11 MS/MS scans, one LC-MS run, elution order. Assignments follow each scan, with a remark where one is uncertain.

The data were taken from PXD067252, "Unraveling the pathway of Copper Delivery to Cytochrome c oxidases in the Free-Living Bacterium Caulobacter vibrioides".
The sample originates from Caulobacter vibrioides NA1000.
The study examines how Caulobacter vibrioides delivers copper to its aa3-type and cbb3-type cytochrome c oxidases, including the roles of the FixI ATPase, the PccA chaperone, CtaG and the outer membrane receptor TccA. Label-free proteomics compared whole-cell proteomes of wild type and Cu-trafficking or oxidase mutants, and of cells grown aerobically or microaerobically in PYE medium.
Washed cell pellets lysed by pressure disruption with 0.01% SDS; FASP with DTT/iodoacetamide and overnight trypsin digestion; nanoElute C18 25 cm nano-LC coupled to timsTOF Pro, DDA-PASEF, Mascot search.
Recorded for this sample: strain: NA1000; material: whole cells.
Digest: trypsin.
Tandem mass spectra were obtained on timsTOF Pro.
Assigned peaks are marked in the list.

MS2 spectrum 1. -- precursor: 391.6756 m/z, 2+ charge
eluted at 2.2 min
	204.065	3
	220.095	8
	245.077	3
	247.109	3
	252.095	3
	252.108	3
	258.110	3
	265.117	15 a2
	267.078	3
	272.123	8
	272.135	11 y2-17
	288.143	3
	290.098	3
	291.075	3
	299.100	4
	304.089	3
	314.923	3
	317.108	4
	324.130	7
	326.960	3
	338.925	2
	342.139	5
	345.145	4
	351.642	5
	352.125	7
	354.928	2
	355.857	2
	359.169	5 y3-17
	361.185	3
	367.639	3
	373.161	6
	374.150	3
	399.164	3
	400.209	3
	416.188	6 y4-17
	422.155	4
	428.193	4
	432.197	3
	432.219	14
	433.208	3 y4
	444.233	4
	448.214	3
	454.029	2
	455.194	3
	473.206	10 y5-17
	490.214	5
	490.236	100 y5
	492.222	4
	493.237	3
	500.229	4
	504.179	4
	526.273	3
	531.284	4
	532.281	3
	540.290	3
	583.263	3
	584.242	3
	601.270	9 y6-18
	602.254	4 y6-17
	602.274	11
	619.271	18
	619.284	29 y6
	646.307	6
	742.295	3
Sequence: YEGGSNR
Probability: 95%
Monoisotopic mass: 781.3355 Da

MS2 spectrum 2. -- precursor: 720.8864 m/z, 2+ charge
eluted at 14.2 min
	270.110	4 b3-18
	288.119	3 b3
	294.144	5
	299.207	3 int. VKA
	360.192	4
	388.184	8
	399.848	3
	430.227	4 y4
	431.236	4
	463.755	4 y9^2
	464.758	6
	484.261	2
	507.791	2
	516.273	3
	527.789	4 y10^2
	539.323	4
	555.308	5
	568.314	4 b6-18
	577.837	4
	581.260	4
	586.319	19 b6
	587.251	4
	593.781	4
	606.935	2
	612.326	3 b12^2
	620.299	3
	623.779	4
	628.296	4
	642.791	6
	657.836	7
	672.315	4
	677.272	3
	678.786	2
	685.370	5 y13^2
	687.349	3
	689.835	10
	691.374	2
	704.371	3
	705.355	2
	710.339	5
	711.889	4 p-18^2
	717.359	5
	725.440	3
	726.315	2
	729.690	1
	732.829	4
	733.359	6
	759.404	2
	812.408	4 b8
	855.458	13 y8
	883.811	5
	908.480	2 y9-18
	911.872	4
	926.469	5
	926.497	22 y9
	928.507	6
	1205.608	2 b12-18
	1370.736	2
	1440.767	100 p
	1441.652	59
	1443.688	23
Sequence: ASEVKAPEAKPDAK
Probability: 99%
Monoisotopic mass: 1439.7620 Da

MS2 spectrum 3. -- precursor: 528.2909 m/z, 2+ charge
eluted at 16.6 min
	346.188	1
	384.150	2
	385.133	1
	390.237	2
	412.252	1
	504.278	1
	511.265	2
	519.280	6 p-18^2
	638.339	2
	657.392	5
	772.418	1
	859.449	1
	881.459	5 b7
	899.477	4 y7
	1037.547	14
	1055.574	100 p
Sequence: RSFQFSKR
Probability: 90%
Monoisotopic mass: 1054.5672 Da

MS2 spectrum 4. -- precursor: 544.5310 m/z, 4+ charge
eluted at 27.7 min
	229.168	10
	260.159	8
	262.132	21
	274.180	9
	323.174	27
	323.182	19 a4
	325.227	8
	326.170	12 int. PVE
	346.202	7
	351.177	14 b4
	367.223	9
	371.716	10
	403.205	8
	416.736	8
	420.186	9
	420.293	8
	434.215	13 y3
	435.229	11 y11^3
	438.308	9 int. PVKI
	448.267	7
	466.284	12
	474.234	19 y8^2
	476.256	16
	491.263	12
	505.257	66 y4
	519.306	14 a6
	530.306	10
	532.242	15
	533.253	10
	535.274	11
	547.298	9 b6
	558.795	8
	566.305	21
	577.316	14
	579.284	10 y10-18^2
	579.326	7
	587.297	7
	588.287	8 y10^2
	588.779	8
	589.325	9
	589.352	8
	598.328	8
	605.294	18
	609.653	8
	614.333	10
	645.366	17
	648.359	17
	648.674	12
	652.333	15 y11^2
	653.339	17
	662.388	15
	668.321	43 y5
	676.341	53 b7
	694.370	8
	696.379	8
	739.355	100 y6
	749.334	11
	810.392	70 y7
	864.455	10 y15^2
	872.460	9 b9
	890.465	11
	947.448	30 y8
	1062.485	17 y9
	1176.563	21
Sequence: AAAHPVEPVKIDHAAYAC(cam)VR
Probability: 99%
Monoisotopic mass: 2174.1055 Da

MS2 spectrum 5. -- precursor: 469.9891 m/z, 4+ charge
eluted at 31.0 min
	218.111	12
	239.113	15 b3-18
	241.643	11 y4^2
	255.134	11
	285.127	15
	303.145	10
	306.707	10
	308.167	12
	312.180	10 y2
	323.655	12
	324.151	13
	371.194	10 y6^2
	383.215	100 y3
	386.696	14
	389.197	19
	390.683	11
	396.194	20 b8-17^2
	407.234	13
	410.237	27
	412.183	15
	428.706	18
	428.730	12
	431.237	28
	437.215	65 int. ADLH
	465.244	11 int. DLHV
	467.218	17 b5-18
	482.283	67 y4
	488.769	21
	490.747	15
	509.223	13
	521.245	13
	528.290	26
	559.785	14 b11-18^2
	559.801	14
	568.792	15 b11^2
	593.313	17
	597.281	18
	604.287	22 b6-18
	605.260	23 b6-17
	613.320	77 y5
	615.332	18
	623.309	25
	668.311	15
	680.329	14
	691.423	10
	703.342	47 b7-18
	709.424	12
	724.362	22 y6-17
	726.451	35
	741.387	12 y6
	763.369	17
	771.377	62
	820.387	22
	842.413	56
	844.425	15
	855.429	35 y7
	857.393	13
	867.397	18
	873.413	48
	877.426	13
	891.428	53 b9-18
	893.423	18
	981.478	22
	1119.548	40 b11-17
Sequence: QGADLHVSTINQMVAHR
Probability: 90%
Monoisotopic mass: 1875.9374 Da

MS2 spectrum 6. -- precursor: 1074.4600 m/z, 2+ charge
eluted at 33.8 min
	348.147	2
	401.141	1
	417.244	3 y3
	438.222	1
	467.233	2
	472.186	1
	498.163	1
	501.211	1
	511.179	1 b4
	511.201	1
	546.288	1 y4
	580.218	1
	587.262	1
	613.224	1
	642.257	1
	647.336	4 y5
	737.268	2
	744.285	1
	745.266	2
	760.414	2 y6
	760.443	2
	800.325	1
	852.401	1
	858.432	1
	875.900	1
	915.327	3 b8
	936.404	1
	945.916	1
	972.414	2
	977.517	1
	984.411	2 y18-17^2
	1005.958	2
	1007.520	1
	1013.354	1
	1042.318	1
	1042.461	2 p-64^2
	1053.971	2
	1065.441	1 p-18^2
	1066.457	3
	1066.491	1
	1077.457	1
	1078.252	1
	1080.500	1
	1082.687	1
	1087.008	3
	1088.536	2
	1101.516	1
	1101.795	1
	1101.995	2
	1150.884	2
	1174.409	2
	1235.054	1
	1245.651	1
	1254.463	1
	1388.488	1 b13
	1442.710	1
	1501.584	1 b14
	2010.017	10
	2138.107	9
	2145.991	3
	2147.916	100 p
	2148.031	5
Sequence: YM(ox)AETMGDEESGAITEIER
Probability: 65%
Lower-ranked matches: YMAETM(ox)GDEESGAITEIER, probability 25%
Too few site-determining ions to place the modification firmly.

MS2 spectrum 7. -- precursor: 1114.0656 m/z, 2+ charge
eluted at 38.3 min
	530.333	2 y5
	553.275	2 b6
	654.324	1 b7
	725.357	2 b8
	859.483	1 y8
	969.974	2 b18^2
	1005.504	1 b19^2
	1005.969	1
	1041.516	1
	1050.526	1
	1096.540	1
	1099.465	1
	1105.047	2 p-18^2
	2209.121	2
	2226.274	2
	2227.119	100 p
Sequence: SVGATHTAFVMEHTIDQLAAK
Probability: 90%
Monoisotopic mass: 2226.1103 Da

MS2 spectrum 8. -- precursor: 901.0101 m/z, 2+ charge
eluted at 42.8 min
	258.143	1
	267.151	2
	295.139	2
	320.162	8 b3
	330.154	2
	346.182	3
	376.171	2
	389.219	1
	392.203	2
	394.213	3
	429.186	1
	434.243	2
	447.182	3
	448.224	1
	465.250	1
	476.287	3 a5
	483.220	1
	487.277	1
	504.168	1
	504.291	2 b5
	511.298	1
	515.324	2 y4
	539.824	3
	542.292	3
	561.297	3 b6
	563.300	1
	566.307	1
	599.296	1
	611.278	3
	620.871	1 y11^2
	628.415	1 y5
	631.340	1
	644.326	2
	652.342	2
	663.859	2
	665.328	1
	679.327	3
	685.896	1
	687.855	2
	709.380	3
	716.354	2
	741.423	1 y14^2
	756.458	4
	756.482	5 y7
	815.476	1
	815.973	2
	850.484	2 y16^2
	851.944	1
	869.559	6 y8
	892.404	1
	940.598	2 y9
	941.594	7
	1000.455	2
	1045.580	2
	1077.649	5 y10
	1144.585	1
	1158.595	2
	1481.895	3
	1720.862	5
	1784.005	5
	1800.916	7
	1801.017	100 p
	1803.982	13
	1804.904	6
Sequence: TAFLAGYHALGALNIIR
Probability: 90%
Monoisotopic mass: 1800.0046 Da

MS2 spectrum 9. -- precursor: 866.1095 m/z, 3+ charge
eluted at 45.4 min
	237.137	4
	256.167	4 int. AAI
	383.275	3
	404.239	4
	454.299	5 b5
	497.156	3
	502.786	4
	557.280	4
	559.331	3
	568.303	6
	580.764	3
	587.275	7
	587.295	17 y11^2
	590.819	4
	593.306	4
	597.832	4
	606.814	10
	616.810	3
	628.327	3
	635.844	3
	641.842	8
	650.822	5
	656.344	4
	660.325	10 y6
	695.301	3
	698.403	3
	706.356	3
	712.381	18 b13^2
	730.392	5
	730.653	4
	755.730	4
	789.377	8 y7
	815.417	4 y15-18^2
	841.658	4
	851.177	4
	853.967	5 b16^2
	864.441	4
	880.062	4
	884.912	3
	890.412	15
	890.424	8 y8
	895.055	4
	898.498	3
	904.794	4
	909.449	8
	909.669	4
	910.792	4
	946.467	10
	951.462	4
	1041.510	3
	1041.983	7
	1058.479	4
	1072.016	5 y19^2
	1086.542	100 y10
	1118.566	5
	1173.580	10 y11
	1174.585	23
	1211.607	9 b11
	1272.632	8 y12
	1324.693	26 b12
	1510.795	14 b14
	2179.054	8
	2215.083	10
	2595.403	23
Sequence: GVLIAPFHNMMLVSPVTEDAAIDR
Probability: 90%
Monoisotopic mass: 2595.3189 Da

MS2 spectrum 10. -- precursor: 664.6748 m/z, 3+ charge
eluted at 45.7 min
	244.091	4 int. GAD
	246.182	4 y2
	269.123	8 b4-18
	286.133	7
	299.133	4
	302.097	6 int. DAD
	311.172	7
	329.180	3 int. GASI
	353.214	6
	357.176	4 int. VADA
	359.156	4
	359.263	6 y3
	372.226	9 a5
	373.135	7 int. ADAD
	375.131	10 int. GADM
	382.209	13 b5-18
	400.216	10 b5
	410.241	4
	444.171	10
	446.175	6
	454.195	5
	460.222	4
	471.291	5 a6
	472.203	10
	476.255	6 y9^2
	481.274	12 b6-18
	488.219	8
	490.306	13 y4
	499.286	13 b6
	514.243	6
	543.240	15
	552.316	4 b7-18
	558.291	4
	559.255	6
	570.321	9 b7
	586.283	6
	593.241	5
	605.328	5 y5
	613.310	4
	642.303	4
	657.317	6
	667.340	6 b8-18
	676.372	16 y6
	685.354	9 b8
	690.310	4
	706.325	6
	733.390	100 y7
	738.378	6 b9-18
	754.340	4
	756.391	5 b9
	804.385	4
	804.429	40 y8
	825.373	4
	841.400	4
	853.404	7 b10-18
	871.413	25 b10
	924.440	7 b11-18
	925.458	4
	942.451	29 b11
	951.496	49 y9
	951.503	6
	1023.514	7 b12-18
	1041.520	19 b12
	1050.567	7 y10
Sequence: AGASIVADADAVFAGADMIVK
Probability: 99%
Monoisotopic mass: 1991.0034 Da

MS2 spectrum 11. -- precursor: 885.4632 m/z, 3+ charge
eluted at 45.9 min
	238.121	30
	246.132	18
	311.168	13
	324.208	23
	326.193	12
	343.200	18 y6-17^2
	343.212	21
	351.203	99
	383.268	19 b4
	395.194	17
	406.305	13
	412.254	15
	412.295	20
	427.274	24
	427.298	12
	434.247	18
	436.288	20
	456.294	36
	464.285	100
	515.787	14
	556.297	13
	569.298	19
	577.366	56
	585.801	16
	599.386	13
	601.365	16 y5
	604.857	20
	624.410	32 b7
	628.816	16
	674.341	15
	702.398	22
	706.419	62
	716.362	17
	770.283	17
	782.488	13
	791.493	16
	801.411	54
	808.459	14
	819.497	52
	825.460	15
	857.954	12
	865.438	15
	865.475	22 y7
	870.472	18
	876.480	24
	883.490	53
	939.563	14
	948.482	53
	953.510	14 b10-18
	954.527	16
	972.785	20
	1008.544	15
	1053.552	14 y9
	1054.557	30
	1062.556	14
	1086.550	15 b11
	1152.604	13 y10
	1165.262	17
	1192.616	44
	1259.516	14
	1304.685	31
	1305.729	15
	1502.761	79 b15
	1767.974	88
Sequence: VGLLGALDTMDTPFAVTSYTEALIR
Probability: 90%
Monoisotopic mass: 2653.3673 Da